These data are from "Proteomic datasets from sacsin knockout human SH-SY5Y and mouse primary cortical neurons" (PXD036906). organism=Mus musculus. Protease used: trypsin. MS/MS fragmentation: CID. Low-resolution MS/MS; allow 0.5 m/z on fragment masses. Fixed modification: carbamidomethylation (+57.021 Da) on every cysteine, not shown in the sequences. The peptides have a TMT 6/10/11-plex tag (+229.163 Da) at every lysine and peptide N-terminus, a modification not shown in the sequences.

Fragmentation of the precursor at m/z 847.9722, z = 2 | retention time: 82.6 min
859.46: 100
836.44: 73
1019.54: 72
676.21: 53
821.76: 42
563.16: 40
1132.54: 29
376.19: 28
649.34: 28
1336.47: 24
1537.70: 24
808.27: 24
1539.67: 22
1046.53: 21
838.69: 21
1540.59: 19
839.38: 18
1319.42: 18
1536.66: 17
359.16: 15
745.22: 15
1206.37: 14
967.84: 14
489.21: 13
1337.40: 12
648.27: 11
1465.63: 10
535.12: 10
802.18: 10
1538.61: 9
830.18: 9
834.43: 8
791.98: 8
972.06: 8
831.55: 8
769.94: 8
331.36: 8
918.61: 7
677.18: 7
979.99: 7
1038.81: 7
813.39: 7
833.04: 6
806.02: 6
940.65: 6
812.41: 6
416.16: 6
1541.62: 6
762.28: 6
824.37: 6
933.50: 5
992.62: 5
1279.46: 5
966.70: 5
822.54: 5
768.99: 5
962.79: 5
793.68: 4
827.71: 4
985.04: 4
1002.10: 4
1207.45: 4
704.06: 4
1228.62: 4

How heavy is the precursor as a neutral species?
Computed: 1693.930 Da. Method: (m/z − 1.00728) × 2.

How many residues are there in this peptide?
It contains 10 residues.

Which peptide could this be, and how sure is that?
EGFLCPLCLK
Confidence: confident, 99%

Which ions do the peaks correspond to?
b1 359.16, y1 376.19, b2 416.16, y2 489.21, a3 535.12, b3 563.16, a4 648.27, y3 649.34, b4 676.21, b4 isotope 677.18, y4-NH3 745.22, y4 762.28, a5 808.27, b5 836.44, parent-H2O 2+ 838.69, y5 859.46, b6 933.50, y6 1019.54, b7 1046.53, y7 1132.54, b8 1206.37, b8 isotope 1207.45, y8 1279.46, b9 1319.42, y9 1336.47, y9 isotope 1337.40

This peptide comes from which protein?
Rabenosyn-5 (Rbsn, Q80Y56), residues 12 to 21.